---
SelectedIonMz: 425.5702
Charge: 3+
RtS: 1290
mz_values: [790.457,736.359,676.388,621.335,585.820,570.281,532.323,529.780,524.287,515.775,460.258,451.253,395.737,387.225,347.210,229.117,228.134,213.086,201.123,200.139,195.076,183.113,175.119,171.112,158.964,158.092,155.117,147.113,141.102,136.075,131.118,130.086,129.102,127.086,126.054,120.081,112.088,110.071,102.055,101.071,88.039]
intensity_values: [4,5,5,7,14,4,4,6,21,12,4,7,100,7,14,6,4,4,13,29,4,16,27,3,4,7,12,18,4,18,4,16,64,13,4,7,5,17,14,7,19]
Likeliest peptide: NLQEPPPRAPR (near certain, 99%)
Calculated mass: 1273.6891 Da
Error: -0.3 ppm
Cleavages seen: 5 of 10
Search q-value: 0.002
Protein: Uncharacterized protein (DPMN_074571, A0A9D3YK40)
Residues: 66-76
Species: Dreissena polymorpha
Order not fixed by the main ion series: N1-L2, P6-P10
Marked peaks: y1 +R at 175.119, y6++ at 347.210, y7++ +P at 395.737, y8++ +E at 460.258, y9++ +Q at 524.287, b2 +NL at 228.134, y1-NH3 at 158.092, y6-NH3 at 676.388, y7-NH3++ at 387.225, y8-H2O++ at 451.253, y9-NH3++ at 515.775, a2 at 200.139, immonium Q at 101.071, immonium E at 102.055, immonium R-NH3 at 112.088

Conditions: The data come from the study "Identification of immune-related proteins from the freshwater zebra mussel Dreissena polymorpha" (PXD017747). Organism(s): Dreissena polymorpha. Protein cleavage by trypsin. What were the spectra measured on? Q Exactive HF.